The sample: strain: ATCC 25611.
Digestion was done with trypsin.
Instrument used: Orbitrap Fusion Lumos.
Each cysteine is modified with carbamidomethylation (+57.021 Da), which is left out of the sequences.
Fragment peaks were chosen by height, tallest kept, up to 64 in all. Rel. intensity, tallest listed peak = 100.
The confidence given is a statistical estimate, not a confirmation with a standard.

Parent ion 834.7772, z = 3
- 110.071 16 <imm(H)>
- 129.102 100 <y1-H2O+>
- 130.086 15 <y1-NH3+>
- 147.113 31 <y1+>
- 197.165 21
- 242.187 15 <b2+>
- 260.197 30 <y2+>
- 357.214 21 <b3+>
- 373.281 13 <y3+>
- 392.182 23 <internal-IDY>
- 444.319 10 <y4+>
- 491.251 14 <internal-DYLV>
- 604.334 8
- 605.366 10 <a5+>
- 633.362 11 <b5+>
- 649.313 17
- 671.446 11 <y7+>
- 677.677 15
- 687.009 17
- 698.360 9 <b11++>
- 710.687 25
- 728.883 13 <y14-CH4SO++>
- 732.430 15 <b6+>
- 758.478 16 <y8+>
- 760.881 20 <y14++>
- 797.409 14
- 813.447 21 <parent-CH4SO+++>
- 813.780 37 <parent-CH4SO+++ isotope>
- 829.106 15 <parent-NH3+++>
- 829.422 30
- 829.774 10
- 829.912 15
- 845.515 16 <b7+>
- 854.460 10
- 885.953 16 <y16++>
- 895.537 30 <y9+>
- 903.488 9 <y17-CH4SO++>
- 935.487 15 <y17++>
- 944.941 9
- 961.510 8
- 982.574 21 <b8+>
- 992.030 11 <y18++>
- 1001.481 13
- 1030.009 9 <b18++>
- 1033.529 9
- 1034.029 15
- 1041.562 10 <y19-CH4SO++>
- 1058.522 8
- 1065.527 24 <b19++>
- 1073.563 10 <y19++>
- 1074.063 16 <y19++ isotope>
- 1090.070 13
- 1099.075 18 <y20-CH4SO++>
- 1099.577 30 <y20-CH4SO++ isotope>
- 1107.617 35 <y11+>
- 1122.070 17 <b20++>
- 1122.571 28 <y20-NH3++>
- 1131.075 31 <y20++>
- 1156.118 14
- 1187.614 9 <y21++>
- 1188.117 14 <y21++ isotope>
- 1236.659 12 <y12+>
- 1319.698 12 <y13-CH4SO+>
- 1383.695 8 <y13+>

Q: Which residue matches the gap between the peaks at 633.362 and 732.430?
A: The residue matching the gap of 99.068 is valine (V), residue mass 99.068.

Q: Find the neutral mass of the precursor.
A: Neutral mass: 2501.310 Da; formula: (m/z − 1.00728) × 3.

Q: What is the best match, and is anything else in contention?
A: KIDYLVIHHM[+15.9949]EPDHSGGLALLK [99%]

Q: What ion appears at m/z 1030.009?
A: The ion b18++ gives the peak at m/z 1030.009; it corresponds to the first 18 residues (KIDYLVIHHMEPDHSGGL), charge 2+.

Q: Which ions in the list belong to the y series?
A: y1, y2, y3, y4, y7, y8, y9, y11, y12, y13, y14, y16, y17, y18, y19, y20 and y21.

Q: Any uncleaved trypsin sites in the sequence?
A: Yes, 1: after K1.